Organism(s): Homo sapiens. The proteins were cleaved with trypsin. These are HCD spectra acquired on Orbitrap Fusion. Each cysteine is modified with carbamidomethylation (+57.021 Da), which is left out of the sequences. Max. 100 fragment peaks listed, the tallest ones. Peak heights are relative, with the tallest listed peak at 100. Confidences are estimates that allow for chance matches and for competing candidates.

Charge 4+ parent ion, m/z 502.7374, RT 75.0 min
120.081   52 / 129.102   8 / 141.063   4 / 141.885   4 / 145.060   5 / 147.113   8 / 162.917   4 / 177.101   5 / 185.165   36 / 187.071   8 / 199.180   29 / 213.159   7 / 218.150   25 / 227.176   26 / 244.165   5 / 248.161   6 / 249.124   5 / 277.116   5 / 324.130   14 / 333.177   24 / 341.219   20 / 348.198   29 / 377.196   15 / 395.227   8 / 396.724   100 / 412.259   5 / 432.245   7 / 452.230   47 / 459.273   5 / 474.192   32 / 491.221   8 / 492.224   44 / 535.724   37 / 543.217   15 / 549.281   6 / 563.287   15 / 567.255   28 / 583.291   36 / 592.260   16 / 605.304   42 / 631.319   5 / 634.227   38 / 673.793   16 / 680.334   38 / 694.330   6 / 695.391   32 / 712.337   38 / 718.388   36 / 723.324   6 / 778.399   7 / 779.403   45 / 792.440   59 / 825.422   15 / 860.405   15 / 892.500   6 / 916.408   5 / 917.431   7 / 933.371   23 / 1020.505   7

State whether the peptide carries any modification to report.
Modified: yes (deamidation on N15).

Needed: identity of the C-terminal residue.
The residue is lysine (K).

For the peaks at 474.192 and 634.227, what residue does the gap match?
Delta = 160.035; match: cysteine (C) with carbamidomethylation (residue mass 160.031).

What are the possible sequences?
#1 DRSDCLGEHLYVMVN[+0.9840]AK - high

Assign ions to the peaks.
129.102 y1-H2O, 147.113 y1, 218.150 y2, 324.130 internal GEH, 333.177 y3, 432.245 y4, 474.192 b4, 535.724 b9^2, 563.287 y5, 592.260 b10^2, 631.319 y11^2, 634.227 b5, 673.793 b11^2, 723.324 b12^2, 825.422 y7, 933.371 b8

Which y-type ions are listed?
y1, y2, y3, y4, y5, y7 and y11.

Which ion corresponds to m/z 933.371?
m/z 933.371 is assigned as b8, that is, the first 8 residues (DRSDCLGE), charge 1+.

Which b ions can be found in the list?
b4, b5, b8, b9, b10, b11 and b12.